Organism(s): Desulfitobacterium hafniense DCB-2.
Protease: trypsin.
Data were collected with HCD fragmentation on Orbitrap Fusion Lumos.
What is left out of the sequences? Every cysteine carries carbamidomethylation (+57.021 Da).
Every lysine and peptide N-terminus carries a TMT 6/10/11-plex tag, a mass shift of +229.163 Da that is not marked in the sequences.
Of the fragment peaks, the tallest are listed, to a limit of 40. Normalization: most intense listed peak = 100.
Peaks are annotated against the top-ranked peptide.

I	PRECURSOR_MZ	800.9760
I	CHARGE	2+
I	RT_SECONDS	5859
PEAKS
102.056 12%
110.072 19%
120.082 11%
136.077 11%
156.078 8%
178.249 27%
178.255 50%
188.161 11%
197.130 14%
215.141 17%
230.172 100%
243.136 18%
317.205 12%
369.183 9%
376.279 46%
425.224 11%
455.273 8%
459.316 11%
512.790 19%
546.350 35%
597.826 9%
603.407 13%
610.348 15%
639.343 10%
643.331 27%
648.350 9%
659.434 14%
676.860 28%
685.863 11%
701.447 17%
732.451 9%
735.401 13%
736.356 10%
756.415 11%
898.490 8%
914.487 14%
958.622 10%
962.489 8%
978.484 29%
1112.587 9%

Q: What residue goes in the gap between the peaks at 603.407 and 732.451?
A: The residue mass of glutamate (E) is 129.043, which matches the gap of 129.044.

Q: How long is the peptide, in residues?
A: Peptide length = 10 residues.

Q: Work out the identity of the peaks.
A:
mz,ion
376.279,y1 +K
603.407,y3 +NL
732.451,y4 +E
958.622,y6 +LL
317.205,b1 +S
643.331,b4 +PND
756.415,b5 +L
1112.587,b8 +LEN
102.056,immonium E
230.172,intact tag

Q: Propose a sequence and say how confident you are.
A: SPNDLLENLK [almost certain, 99%]

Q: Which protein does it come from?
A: Electron-transferring-flavoprotein dehydrogenase (Dhaf_2774, B8FX79), residues 250 to 259.

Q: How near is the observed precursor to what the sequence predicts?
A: Using the theoretical m/z of 800.9692, one obtains an error of +8.5 ppm.